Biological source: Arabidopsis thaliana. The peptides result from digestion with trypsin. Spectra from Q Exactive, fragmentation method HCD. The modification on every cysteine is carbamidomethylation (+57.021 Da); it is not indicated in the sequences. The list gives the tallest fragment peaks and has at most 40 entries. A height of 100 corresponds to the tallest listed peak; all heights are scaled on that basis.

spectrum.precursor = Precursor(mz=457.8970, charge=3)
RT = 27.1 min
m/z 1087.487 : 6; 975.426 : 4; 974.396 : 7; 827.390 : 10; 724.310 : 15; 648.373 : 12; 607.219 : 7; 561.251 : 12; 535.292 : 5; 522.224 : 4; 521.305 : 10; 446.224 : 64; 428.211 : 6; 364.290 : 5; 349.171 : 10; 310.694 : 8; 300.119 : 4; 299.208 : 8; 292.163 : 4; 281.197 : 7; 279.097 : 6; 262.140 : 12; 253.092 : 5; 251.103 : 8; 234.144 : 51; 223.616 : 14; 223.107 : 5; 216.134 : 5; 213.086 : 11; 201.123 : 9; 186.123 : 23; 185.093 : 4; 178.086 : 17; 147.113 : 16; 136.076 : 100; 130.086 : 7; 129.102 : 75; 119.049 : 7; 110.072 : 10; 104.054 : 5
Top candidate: VGKISYYDPDSK
How sure: firm
Modifications: none | Theoretical neutral mass: 1370.6718 Da | Backbone bonds with an ion: 7 of 11 | Protein match: Coilin (COIL, Q8RWK8) | Protein positions: 446-457 | Protein's organism: Arabidopsis thaliana | Measured neutral mass: 1370.669 Da | Order not shown by the fragments: V1-K3, I4-Y6
Fragment annotation:
m/z 1087.487 : 6 <y9>; 975.426 : 4 <?>; 974.396 : 7 <?>; 827.390 : 10 <?>; 724.310 : 15 <y6>; 648.373 : 12 <b6>; 607.219 : 7 <?>; 561.251 : 12 <y5>; 535.292 : 5 <?>; 522.224 : 4 <?>; 521.305 : 10 <?>; 446.224 : 64 <y4>; 428.211 : 6 <y4-H2O>; 364.290 : 5 <?>; 349.171 : 10 <y3>; 310.694 : 8 <?>; 300.119 : 4 <int(PDS)>; 299.208 : 8 <int(GKI)>; 292.163 : 4 <?>; 281.197 : 7 <?>; 279.097 : 6 <int(YD)>; 262.140 : 12 <?>; 253.092 : 5 <?>; 251.103 : 8 <int(SY)>; 234.144 : 51 <y2>; 223.616 : 14 <y4++>; 223.107 : 5 <int(SY-CO)>; 216.134 : 5 <y2-H2O>; 213.086 : 11 <int(DP)>; 201.123 : 9 <int(IS)>; 186.123 : 23 <int(GK)>; 185.093 : 4 <int(DP-CO)>; 178.086 : 17 <?>; 147.113 : 16 <y1>; 136.076 : 100 <immonium Y>; 130.086 : 7 <y1-NH3>; 129.102 : 75 <a2>; 119.049 : 7 <?>; 110.072 : 10 <?>; 104.054 : 5 <?>